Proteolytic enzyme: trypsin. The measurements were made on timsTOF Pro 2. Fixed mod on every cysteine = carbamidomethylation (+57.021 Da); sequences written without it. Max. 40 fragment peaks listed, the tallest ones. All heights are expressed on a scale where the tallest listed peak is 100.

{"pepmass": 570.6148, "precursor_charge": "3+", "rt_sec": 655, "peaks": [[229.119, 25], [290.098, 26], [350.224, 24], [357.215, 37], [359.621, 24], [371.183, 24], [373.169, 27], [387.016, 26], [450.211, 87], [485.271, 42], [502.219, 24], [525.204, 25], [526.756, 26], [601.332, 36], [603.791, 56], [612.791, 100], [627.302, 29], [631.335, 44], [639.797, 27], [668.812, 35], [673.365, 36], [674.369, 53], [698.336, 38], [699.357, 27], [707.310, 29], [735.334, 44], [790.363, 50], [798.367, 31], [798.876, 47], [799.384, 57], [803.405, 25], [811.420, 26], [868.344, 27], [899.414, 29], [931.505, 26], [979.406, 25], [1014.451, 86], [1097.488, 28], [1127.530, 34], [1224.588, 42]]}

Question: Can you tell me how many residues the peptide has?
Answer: 15 residues long.

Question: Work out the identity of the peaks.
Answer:
m/z 229.119: ID internal
m/z 357.215: b3+
m/z 371.183: y6++
m/z 373.169: KDE internal
m/z 450.211: y8++
m/z 603.791: y11-H2O++
m/z 612.791: y11++
m/z 627.302: y5+
m/z 668.812: y12-NH3++
m/z 790.363: y14-NH3++
m/z 798.367: y7+
m/z 798.876: y14++
m/z 799.384: y14++ 13C
m/z 811.420: b7+
m/z 899.414: y8+
m/z 1014.451: y9+
m/z 1127.530: y10+
m/z 1224.588: y11+

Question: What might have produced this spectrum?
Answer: IKDEPIDTGNHDEVK
Estimated confidence: confident

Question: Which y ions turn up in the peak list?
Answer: y5, y6, y7, y8, y9, y10, y11 and y14.